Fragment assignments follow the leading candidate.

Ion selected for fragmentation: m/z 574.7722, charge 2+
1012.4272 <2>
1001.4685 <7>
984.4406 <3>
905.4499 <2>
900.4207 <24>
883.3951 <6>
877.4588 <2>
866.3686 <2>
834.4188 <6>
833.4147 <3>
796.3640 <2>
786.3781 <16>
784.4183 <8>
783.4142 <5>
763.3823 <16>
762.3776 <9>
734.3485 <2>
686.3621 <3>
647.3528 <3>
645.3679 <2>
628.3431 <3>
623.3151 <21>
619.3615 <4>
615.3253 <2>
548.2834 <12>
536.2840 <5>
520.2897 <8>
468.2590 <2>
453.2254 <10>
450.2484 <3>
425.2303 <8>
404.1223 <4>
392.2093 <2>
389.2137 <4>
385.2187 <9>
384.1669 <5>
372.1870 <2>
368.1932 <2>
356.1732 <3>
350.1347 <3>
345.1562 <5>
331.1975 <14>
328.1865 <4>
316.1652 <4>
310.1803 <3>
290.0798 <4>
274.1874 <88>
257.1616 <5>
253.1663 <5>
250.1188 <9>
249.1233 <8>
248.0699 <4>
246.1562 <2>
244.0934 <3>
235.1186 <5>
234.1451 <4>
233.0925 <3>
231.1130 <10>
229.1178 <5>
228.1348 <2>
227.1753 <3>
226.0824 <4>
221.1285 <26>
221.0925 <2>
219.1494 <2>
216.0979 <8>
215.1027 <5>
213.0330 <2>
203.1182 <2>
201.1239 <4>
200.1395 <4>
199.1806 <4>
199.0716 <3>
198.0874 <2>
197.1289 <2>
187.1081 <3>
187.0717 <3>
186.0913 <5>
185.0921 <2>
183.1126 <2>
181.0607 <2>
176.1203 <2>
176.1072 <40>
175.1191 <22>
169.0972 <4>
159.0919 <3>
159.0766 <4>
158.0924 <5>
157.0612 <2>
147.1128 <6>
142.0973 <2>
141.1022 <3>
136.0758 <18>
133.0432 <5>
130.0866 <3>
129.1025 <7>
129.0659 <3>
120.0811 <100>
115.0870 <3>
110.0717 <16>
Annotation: 175.12 y1; 274.19 y2; 389.21 y3; 536.28 y4; 623.32 y5; 786.38 y6; 900.42 y7; 1001.47 y8; 249.12 b2; 158.09 y1-NH3; 257.16 y2-NH3; 372.19 y3-NH3; 883.40 y7-NH3; 984.44 y8-NH3; 231.11 b2-H2O; 345.16 b3-H2O; 221.13 a2; 187.11 internal-DV-CO; 198.09 internal-TN-H2O; 215.10 internal-DV; 216.10 internal-TN; 350.13 internal-SFD; 120.08 immonium F; 136.08 immonium Y; 176.12 y1 isotope
Match: FTNYSFDVR (0.99)
Molecular formula: C53H73N13O16; Theoretical neutral mass: 1147.5298 Da; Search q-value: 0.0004; Precursor neutral mass: 1147.530 Da

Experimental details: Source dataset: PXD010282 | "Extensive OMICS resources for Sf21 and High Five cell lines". Species listed for the study: Spodoptera frugiperda and Trichoplusia ni. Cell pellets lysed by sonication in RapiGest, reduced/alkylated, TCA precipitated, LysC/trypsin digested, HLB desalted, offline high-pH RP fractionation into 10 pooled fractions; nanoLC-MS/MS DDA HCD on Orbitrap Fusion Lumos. Recorded for this sample: strain: Sf21; material: cells; extract: tryptic peptides, high pH reversed-phase prefractionated; method: MaxQuant Andromeda peak list, HCD FTMS. Digestion was done with trypsin. The peak lists were processed by MaxQuant, which moves fragments of known charge to their 1+ m/z.